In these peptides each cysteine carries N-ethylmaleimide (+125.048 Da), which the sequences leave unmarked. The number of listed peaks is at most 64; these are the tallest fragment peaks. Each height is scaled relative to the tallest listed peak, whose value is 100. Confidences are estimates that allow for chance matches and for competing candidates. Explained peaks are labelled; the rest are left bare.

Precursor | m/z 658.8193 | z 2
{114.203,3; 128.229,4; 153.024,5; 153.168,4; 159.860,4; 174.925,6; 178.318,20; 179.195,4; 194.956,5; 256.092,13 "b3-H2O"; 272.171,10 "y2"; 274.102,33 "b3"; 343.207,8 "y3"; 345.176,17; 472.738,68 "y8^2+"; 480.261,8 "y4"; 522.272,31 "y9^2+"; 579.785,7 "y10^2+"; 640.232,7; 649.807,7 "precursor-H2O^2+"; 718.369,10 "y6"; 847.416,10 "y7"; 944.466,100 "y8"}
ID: ASDVPETHHAPR (secure)
Modifications: none
Formula: C55H85N19O19
Calculated monoisotopic mass: 1315.6269 Da
Precursor error: -2.2 ppm
Share of listed intensity explained: 79%
Peptide ends: one end was not made by the enzyme
Order not fixed by the main ion series: A1-S2, T7-H8, P11-R12

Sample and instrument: Species in the dataset: Yarrowia lipolytica and Rhodotorula toruloides. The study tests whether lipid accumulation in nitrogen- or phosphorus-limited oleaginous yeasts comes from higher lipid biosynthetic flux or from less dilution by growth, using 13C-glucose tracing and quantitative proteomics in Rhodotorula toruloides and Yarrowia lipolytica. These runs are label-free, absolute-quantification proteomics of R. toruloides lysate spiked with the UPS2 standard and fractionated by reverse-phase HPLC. Conditions of this sample: strain: IFO0880; material: cells; method: label-free data-dependent acquisition, Orbitrap Fusion Lumos. The digesting enzyme was trypsin. Fragmentation method: HCD.